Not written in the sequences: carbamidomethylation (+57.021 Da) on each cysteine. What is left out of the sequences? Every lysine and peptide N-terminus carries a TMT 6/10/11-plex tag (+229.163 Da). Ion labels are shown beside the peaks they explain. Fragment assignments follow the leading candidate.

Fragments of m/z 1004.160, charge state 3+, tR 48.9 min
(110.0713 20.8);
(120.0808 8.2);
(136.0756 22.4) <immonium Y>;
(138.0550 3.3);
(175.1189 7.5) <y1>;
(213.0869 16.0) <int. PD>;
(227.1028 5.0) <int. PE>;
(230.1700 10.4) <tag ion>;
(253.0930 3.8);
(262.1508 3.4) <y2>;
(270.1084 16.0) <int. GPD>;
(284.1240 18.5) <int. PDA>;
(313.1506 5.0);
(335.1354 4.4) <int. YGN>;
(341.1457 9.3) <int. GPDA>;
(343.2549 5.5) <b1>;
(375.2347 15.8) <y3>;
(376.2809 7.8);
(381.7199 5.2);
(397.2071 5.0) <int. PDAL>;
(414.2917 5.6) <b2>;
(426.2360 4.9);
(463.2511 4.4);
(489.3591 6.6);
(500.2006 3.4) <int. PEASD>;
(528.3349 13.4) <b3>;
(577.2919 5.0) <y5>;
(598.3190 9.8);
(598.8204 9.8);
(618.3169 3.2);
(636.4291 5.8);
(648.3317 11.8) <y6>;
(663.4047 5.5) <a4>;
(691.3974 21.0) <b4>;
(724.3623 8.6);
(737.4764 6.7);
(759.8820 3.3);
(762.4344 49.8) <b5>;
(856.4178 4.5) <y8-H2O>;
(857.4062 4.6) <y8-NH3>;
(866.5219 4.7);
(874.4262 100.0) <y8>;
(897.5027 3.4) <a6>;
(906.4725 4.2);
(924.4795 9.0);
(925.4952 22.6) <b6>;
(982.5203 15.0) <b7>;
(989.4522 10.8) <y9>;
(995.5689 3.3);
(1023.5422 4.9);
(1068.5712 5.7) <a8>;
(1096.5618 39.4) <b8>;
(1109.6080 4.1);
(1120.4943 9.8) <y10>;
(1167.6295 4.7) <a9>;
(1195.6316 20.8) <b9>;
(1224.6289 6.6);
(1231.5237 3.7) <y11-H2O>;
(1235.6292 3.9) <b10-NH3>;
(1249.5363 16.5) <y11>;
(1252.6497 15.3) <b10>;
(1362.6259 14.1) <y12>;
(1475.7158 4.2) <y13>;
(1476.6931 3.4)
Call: IANYAYGNVGPDALIEMDPEASDLSR [confident]
Elemental formula: C128[13C]4H205N32[15N]O45S
Calculated monoisotopic mass: 3009.4593 Da
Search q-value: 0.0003
Protein match: Cartilage acidic protein 1 (CRTAC1, Q9NQ79)
Location: 195-220
Species: Homo sapiens
Measured neutral mass: 3009.458 Da
Cleavage: one end was not made by the enzyme

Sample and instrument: Origin (species): Homo sapiens. Enzyme: trypsin. Instrument: Orbitrap Exploris 480; fragmentation: HCD.